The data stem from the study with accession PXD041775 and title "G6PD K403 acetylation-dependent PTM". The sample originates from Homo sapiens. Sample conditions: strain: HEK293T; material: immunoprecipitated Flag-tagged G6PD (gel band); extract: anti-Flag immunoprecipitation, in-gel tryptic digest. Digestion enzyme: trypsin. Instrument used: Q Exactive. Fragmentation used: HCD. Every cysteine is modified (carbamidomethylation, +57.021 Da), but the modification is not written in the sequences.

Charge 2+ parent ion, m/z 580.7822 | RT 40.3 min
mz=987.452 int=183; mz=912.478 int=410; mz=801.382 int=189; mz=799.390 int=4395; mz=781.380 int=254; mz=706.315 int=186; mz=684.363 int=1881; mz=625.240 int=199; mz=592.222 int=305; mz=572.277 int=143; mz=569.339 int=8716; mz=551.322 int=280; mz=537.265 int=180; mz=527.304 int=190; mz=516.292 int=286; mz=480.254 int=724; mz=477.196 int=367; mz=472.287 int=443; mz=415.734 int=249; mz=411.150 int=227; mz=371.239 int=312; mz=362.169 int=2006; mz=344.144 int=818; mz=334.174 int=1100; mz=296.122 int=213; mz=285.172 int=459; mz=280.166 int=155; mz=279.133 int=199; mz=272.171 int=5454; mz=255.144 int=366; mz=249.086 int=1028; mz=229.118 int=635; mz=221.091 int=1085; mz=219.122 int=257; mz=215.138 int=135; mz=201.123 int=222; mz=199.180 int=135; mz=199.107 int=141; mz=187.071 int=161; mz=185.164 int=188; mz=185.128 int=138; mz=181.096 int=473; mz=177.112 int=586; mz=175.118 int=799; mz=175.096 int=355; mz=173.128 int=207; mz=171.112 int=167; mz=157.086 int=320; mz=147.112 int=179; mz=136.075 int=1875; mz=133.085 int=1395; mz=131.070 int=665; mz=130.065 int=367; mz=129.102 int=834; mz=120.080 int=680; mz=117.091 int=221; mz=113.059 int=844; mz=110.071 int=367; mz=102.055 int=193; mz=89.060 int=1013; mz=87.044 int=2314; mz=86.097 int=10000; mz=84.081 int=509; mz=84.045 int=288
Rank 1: (fo)-GYLDDPTVPR
Match confidence: 90%
Other possibilities: -
Modified residues: formylation on the N-terminus
Calculated monoisotopic mass: 1159.5510 Da
Intensity explained: 74%
Bond coverage: 8 of 9
Source protein: Glucose-6-phosphate 1-dehydrogenase (G6PD, P11413)
Protein's organism: Homo sapiens
What each peak is:
ion	m/z
y1	175.12
y2	272.17
y3	371.24
y4	472.29
y5	569.34
y5^2	285.17
y6	684.36
y7	799.39
y8	912.48
b2	249.09
b3	362.17
b4	477.20
b5	592.22
y2-NH3	255.14
y5-H2O	551.32
y7-H2O	781.38
a2	221.09
a3	334.17
internal PT-CO	171.11
internal TV-CO	173.13
internal PT-H2O	181.10
internal PT	199.11
internal TV	201.12
internal LD	229.12
internal LDD	344.14
Imm-L/I	86.10
Imm-Y	136.08